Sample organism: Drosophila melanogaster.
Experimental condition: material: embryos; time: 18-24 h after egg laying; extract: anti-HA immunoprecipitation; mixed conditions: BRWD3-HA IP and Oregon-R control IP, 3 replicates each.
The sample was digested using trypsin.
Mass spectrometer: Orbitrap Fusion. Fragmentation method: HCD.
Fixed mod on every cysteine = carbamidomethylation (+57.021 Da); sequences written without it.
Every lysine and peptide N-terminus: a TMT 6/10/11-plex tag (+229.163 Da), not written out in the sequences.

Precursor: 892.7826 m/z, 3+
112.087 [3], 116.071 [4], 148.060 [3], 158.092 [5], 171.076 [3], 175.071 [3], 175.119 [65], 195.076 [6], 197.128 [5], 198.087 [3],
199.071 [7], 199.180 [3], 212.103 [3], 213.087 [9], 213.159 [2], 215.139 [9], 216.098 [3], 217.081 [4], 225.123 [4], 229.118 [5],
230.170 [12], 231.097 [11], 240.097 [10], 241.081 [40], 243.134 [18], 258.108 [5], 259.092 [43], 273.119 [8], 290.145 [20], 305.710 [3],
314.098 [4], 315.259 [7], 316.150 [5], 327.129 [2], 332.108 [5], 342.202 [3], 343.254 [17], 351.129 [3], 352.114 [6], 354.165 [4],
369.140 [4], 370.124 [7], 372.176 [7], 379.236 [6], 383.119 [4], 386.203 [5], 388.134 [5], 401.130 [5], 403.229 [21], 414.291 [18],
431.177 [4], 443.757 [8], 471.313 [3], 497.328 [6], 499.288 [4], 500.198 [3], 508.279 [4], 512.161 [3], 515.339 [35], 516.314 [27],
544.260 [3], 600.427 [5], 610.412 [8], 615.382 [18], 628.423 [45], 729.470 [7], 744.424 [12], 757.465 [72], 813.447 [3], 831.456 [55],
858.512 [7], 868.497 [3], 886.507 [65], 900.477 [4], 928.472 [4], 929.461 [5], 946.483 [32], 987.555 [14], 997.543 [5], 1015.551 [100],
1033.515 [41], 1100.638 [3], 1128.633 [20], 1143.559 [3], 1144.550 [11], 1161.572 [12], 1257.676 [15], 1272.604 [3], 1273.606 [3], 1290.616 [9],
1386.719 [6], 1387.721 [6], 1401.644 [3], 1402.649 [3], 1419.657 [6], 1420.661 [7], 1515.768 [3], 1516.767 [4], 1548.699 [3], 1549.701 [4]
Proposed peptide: IATLEEELEEEQSN[Deamidated]SEVLLDR
Assignment confidence: 99%
Alternatives: none
Theoretical neutral mass: 2675.3228 Da
Mass error: +1.2 ppm
Bond coverage: 20 of 20
Precursor neutral mass: 2675.326 Da
Order not fixed by the main ion series: none
Peak assignments:
| m/z | ion |
|---|---|
| 112.087 | immonium R-NH3 |
| 158.092 | y1-NH3 |
| 175.119 | y1 |
| 197.128 | internal TL-H2O |
| 198.087 | internal QS-H2O |
| 199.071 | internal SE-H2O |
| 213.159 | internal VL |
| 215.139 | internal TL |
| 216.098 | internal QS |
| 217.081 | internal SE |
| 225.123 | internal LE-H2O |
| 229.118 | internal EV |
| 230.170 | intact tag |
| 231.097 | internal EE-CO |
| 240.097 | internal EQ-H2O |
| 241.081 | internal EE-H2O |
| 243.134 | internal LE |
| 258.108 | internal EQ |
| 259.092 | internal EE |
| 273.119 | y2-NH3 |
| 290.145 | y2 |
| 314.098 | internal N[Deamidated]SE-H2O |
| 315.259 | a1 |
| 316.150 | internal SEV |
| 332.108 | internal N[Deamidated]SE |
| 342.202 | internal EVL |
| 343.254 | b1 |
| 354.165 | internal LEE-H2O |
| 370.124 | internal EEE-H2O |
| 372.176 | internal LEE |
| 386.203 | y3-NH3 |
| 388.134 | internal EEE |
| 403.229 | y3 |
| 414.291 | b2 |
| 431.177 | internal N[Deamidated]SEV |
| 497.328 | b3-H2O |
| 499.288 | y4-NH3 |
| 515.339 | b3 |
| 516.314 | y4 |
| 600.427 | a4 |
| 610.412 | b4-H2O |
| 615.382 | y5 |
| 628.423 | b4 |
| 729.470 | a5 |
| 744.424 | y6 |
| 757.465 | b5 |
| 813.447 | y7-H2O |
| 831.456 | y7 |
| 858.512 | a6 |
| 868.497 | b6-H2O |
| 886.507 | b6 |
| 928.472 | y8-H2O |
| 929.461 | y8-NH3 |
| 946.483 | y8 |
| 987.555 | a7 |
| 997.543 | b7-H2O |
| 1015.551 | b7 |
| 1033.515 | y9 |
| 1100.638 | a8 |
| 1128.633 | b8 |
| 1143.559 | y10-H2O |
| 1144.550 | y10-NH3 |
| 1161.572 | y10 |
| 1257.676 | b9 |
| 1272.604 | y11-H2O |
| 1273.606 | y11-H2O isotope |
| 1290.616 | y11 |
| 1386.719 | b10 |
| 1387.721 | b10 isotope |
| 1401.644 | y12-H2O |
| 1402.649 | y12-H2O isotope |
| 1419.657 | y12 |
| 1420.661 | y12 isotope |
| 1515.768 | b11 |
| 1516.767 | b11 isotope |
| 1548.699 | y13 |
| 1549.701 | y13 isotope |